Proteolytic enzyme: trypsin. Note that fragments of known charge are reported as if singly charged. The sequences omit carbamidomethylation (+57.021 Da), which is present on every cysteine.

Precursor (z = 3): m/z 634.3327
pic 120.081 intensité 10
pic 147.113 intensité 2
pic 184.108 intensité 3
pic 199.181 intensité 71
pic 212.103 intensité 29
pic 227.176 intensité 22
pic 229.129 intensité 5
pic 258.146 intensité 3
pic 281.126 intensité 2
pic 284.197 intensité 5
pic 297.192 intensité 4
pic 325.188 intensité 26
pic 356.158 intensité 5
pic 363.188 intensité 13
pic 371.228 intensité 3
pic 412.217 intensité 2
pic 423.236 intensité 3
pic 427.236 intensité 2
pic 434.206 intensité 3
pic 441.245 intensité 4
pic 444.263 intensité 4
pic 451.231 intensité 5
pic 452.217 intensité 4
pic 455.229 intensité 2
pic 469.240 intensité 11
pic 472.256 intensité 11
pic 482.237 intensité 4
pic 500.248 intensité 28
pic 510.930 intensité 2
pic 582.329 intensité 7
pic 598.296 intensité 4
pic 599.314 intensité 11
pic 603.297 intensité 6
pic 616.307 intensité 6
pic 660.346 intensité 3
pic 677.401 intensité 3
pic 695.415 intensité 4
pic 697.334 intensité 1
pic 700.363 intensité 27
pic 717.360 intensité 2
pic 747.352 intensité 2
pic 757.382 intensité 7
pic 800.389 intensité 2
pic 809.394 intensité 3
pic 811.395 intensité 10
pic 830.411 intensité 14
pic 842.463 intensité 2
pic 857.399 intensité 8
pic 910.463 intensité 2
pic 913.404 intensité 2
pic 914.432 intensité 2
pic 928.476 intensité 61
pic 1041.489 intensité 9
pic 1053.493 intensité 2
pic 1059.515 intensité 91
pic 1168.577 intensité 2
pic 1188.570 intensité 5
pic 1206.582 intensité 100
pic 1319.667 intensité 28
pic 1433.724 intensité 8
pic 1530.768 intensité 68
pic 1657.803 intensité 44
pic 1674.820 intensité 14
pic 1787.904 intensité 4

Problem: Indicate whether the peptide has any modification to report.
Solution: No reportable modification.

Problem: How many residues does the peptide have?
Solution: Residues: 17.

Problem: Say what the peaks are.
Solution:
  120.081 F immonium
  147.113 y_1
  184.108 int PN-CO
  199.181 a_2
  212.103 int PN
  227.176 b_2
  258.146 y_2-H2O
  284.197 b_3
  325.188 int PNL
  356.158 int GSPN
  363.188 y_3
  371.228 b_4
  412.217 int SPNL
  472.256 int PNLF
  482.237 y_4-H2O
  500.248 y_4
  582.329 b_6
  599.314 y_5
  603.297 int PNLFM
  677.401 b_7-H2O
  695.415 b_7
  700.363 y_6
  717.360 y_12^2
  800.389 y_14-H2O^2
  809.394 y_14^2
  811.395 y_7-H2O
  910.463 y_8-H2O
  928.476 y_8
  1059.515 y_9
  1188.570 y_10-H2O
  1206.582 y_10
  1319.667 y_11
  1433.724 y_12
  1530.768 y_13
  1657.803 y_15-NH3
  1674.820 y_15
  1787.904 y_16

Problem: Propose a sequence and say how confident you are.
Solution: LLGSPNLFMVETVHSEK
Confidence: almost certain
Other possibilities: nothing close